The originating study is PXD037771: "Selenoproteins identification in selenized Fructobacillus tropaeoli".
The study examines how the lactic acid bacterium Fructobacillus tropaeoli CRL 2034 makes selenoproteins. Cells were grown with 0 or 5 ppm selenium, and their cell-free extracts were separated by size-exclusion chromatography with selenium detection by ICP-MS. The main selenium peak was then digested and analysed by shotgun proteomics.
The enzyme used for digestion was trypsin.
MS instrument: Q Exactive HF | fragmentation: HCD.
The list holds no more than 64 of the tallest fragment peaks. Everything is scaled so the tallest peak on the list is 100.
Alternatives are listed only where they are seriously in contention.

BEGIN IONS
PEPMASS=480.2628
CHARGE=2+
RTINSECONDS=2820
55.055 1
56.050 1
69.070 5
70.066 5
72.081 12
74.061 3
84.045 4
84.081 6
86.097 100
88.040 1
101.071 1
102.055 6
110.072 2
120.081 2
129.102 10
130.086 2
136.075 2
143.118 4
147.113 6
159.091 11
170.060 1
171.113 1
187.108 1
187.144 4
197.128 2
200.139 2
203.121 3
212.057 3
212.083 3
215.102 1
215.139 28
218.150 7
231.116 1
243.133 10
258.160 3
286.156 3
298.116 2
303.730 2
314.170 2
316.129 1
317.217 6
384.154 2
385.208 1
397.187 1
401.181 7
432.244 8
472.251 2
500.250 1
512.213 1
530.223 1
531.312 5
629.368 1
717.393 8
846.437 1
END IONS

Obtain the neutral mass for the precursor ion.
The expression (m/z − 1.00728) × 2 evaluates to 958.511 Da.

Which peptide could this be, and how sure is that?
IEWVDVAK - confident

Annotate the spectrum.
imm V (72.081), imm E-H2O (84.045), imm K-NH3 (84.081), imm L/I (86.097), imm D (88.040), imm E (102.055), y1-H2O (129.102), y1-NH3 (130.086), int(VA-CO) (143.118), y1 (147.113), imm W (159.091), int(VA) (171.113), int(VD-CO) (187.108), y2-H2O (200.139), int(VD) (215.102), a2 (215.139), y2 (218.150), b2 (243.133), int(WV-CO) (258.160), int(WV) (286.156), int(EW-H2O) (298.116), int(VDV) (314.170), int(EW) (316.129), y3 (317.217), int(VDVA) (385.208), int(WVD) (401.181), y4 (432.244), int(WVDV) (500.250), int(EWVD) (530.223), y5 (531.312), y6 (717.393), y7 (846.437)

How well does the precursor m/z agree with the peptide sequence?
The calculated value is m/z 480.2635, and the resulting error is -1.4 ppm.